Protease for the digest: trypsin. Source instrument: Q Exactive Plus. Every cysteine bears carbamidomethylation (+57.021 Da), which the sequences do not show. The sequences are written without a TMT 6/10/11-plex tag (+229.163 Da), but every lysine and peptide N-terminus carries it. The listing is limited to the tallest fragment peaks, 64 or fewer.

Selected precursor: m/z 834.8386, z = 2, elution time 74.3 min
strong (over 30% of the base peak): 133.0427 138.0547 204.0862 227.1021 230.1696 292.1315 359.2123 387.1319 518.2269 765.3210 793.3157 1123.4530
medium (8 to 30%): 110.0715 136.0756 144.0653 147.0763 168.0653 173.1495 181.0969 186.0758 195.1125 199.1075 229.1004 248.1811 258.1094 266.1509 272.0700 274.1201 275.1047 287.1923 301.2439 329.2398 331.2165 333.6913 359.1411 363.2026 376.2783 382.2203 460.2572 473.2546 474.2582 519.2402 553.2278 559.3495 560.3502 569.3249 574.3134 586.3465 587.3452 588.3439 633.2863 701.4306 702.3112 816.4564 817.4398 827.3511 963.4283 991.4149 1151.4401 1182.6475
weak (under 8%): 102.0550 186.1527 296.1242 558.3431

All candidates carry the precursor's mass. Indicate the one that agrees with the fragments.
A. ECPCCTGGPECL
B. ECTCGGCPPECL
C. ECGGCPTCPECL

Which one? C, ECGGCPTCPECL. Matching b and y ions: 5 for A, 5 for B and 8 for C.

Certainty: very strong
Peak labels:
292.1315: y2+
518.2269: y4+
359.2123: b1+
519.2402: b2+
633.2863: b4+
793.3157: b5+
991.4149: b7+
1151.4401: b8+
274.1201: y2-H2O+
331.2165: a1+
765.3210: a5+
1123.4530: a8+
387.1319: int. CPE
102.0550: imm(E)
133.0427: imm(C(cam))
230.1696: whole tag